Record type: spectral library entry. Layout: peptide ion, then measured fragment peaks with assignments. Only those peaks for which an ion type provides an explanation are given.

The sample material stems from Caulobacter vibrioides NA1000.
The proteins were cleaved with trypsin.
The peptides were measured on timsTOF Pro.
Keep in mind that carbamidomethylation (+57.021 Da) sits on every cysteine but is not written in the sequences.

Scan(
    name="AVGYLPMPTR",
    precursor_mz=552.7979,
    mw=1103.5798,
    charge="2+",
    MZ=np.array([228.1338, 259.1387, 320.1597, 330.1491, 356.1934, 363.2021, 373.2202, 391.1960, 504.2584, 504.2812, 584.2842, 601.3118, 714.3950, 877.4634, 934.4842]),
    i=np.array([21, 13, 40, 38, 62, 154, 80, 31, 65, 19, 67, 1000, 248, 44, 263]),
    annotation=["b_3", "y_2-NH3", "internal VGY", "internal MPT", "y_3-NH3", "a_4", "y_3", "b_4", "y_4", "b_5", "y_5-NH3", "y_5", "y_6", "y_7", "y_8"]
)
Est. probability: 99%

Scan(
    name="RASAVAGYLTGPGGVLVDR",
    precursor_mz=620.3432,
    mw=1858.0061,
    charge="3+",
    MZ=np.array([327.2031, 436.2388, 457.2879, 485.2836, 502.2975, 533.3100, 556.3251, 601.3698, 613.3398, 614.6727, 658.3881, 715.4083, 748.4102, 776.4038, 812.4596, 869.4838, 889.4904, 970.5329, 972.5171, 990.5351, 1029.5490, 1047.5607, 1048.5634]),
    i=np.array([41, 29, 26, 91, 247, 57, 85, 84, 688, 72, 123, 342, 106, 457, 1000, 528, 143, 317, 177, 171, 219, 57, 59]),
    annotation=["internal GGVL", "b_9-H2O²⁺", "a_5", "b_5", "y_4", "y_11-H2O²⁺", "b_6", "y_5", "b_7", "p-NH3³⁺", "y_6", "y_7", "a_8", "b_8", "y_8", "y_9", "b_9", "y_10", "b_10-H2O", "b_10", "b_11-H2O", "b_11", "b_11+i"]
)
Est. probability: 99%

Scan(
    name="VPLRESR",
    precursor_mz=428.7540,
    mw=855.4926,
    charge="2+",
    MZ=np.array([262.1516, 274.1483, 330.6937, 367.2461, 374.1666, 391.1949, 419.7486, 466.3121, 496.2886, 530.2691, 547.2980, 595.3572, 643.3519, 660.3789, 682.3932, 740.4040, 757.4354, 856.5029]),
    i=np.array([37, 11, 13, 21, 26, 32, 76, 15, 11, 116, 19, 47, 187, 16, 15, 320, 137, 1000]),
    annotation=["y_2", "y_4²⁺", "y_5²⁺", "internal PLR", "y_3-NH3", "y_3", "p-H2O²⁺", "b_4", "internal PLRE", "y_4-NH3", "y_4", "b_5", "y_5-NH3", "y_5", "b_6", "y_6-NH3", "y_6", "p"]
)
Est. probability: 99%

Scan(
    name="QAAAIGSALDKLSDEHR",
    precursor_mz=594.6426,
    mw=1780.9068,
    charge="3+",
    MZ=np.array([244.1299, 254.1132, 271.1360, 312.1796, 325.1483, 378.6830, 441.2207, 442.7332, 556.2524, 556.7845, 581.3021, 588.6382, 592.3027, 635.8199, 643.2812, 652.3423, 655.3264, 670.3459, 756.3686, 756.3911, 795.3966, 827.4362, 827.9406, 880.4505, 884.4611, 999.4814, 1112.5629, 1327.6619, 1440.7479, 1582.8242]),
    i=np.array([23, 74, 23, 98, 214, 30, 106, 74, 82, 37, 34, 360, 35, 191, 208, 91, 82, 23, 188, 62, 27, 45, 86, 38, 79, 114, 56, 1000, 434, 357]),
    annotation=["internal DK", "b_3-NH3", "b_3", "y_2", "b_4-NH3", "y_6²⁺", "y_3", "y_7²⁺", "y_4", "y_9²⁺", "b_7-H2O", "p-H2O³⁺", "y_10²⁺", "y_11²⁺", "y_5", "b_8-H2O", "y_12-H2O²⁺", "b_8", "y_6", "y_14²⁺", "b_16-H2O²⁺", "y_16²⁺", "y_16²⁺+i", "b_10-H2O", "y_7", "y_8", "y_9", "y_12", "y_13", "y_15"]
)
Est. probability: 99%

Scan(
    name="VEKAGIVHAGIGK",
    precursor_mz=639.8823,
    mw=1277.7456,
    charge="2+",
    MZ=np.array([317.2175, 357.2112, 410.2434, 421.2544, 428.2505, 445.2751, 481.7830, 485.2782, 525.8212, 526.3243, 681.4008, 794.4897, 834.4884, 851.5128, 888.4965, 905.5233, 922.5443, 1132.6694, 1161.6753, 1179.6826, 1278.7494]),
    i=np.array([31, 42, 65, 41, 85, 73, 33, 55, 260, 320, 137, 24, 25, 77, 30, 17, 150, 25, 241, 126, 1000]),
    annotation=["y_3", "b_3", "b_4-H2O", "internal IVHA", "b_4", "y_5", "b_10²⁺", "b_5", "y_11²⁺", "y_11²⁺+i", "y_7", "y_8", "b_8", "y_9", "b_9-NH3", "b_9", "y_10", "b_12", "y_12-H2O", "y_12", "p"]
)
Est. probability: 99%

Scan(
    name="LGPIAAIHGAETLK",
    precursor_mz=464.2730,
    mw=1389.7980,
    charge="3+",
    MZ=np.array([268.1689, 282.1791, 322.1888, 339.2018, 395.1686, 434.7451, 490.2875, 505.3139, 561.3228, 618.3426, 737.4004, 738.3911, 755.4045, 868.4911, 939.5300, 1010.5609]),
    i=np.array([58, 70, 131, 67, 68, 48, 47, 43, 228, 476, 56, 59, 1000, 241, 320, 278]),
    annotation=["b_3", "internal PIA", "internal AIH", "internal GPIA", "internal HGAE", "y_8²⁺", "y_4", "b_6-H2O", "y_5", "y_6", "y_7-H2O", "y_7-NH3", "y_7", "y_8", "y_9", "y_10"]
)
Est. probability: 99%